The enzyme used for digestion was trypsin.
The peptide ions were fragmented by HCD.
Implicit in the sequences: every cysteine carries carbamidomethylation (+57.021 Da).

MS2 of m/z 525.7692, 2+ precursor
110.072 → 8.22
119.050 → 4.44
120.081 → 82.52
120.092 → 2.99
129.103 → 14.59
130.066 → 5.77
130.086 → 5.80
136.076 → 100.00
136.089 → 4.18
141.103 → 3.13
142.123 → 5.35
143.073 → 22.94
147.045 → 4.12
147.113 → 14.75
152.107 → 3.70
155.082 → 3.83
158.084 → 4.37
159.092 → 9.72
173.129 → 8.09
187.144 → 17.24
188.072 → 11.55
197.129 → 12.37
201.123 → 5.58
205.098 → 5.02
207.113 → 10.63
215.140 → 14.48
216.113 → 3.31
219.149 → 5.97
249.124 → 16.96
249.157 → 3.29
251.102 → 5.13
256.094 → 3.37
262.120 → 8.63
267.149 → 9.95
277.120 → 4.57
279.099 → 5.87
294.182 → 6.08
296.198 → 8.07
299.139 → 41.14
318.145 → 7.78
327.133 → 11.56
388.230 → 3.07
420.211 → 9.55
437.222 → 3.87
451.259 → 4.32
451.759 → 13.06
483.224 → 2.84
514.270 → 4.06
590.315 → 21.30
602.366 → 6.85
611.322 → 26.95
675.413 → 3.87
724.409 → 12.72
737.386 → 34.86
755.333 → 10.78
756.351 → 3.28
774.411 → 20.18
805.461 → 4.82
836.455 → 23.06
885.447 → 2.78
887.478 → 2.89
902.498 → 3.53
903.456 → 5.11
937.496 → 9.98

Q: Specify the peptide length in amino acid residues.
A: It has 8 residues.

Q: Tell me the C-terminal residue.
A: Lysine, i.e. K.

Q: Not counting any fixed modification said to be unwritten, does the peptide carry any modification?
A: Nope.

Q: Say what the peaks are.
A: 147.113 [y1]; 294.182 [y2]; 514.270 [y4]; 611.322 [y5]; 724.409 [y6]; 887.478 [y7]; 327.133 [b2]; 129.103 [y1-H2O]; 130.086 [y1-NH3]; 249.124 [y4-NH3++]; 299.139 [a2]; 155.082 [internal-PG]; 318.145 [internal-PGY]; 120.081 [imm F]; 136.076 [imm Y]

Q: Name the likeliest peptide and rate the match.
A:
1. YYLPGYFK, firm